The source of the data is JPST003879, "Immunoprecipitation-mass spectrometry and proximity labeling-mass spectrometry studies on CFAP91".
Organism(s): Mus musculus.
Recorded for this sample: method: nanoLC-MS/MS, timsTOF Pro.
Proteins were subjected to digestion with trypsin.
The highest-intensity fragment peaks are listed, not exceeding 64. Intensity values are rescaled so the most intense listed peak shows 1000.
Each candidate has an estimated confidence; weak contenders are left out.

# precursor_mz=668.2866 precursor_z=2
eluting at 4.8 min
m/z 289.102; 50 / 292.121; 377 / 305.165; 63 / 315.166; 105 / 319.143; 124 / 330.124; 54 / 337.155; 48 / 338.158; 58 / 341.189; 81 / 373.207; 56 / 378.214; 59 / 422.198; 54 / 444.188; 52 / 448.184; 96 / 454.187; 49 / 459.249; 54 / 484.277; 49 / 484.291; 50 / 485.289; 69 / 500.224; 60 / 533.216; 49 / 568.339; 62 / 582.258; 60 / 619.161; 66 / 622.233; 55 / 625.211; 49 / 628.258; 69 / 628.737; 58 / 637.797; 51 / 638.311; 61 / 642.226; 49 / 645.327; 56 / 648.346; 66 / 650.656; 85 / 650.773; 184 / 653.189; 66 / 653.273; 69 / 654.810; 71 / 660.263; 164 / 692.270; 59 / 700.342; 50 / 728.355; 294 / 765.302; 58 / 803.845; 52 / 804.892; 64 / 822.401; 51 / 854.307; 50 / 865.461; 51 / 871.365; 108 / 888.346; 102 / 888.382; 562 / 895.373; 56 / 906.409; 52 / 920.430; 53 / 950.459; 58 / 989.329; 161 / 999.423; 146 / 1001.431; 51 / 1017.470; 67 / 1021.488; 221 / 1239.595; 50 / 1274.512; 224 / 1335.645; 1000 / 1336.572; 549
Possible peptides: {"(cam)-DFQC(cam)EDHISK": "70%", "D(cam)FQC(cam)EDHISK": "20%"}
These differ only in where the modification sits.
Species: Mus musculus
Precursor neutral mass: 1334.559 Da
Peak labels (top candidate):
888.38 → y(7)
728.36 → y(6)
989.33 → b(7)
999.42 → y(8)-NH3
871.37 → y(7)-NH3
448.18 → b(3)
582.26 → y(9)^2+
484.29 → y(4)